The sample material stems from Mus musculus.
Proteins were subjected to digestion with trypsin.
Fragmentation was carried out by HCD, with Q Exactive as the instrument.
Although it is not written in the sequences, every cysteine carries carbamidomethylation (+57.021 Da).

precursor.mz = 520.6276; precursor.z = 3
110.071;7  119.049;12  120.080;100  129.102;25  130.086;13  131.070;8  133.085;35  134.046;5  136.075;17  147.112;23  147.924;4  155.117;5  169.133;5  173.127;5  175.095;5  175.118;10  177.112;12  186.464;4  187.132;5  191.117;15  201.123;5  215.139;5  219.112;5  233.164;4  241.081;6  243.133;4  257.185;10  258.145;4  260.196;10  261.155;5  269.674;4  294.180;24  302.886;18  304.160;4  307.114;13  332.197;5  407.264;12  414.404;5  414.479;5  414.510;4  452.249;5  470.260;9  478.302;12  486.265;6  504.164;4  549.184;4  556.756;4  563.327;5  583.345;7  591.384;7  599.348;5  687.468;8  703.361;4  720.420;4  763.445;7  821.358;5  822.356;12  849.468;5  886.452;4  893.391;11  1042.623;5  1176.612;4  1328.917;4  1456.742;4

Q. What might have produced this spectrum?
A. (+26.02)-KVESLQEEIAFLK
Confidence: very likely, 85%
Lower-ranked matches: none close

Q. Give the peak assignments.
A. 120.080 is F immonium | 129.102 is y1-H2O | 130.086 is y1-NH3 | 147.112 is y1 | 155.117 is b1 | 260.196 is y2 | 332.197 is IAF internal | 407.264 is y3 | 452.249 is b4-H2O | 470.260 is b4 | 478.302 is y4 | 583.345 is b5 | 591.384 is y5 | 720.420 is y6 | 849.468 is y7

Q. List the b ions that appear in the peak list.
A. b1, b4 and b5.

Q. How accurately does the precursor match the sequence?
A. Compared with the calculated m/z (520.6275), the error amounts to +0.2 ppm.

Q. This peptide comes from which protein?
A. Vimentin (Vim, P20152), residues 223 to 235.

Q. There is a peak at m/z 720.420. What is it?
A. For m/z 720.420, the assignment is y6: the last 6 residues (EIAFLK), charge 1+.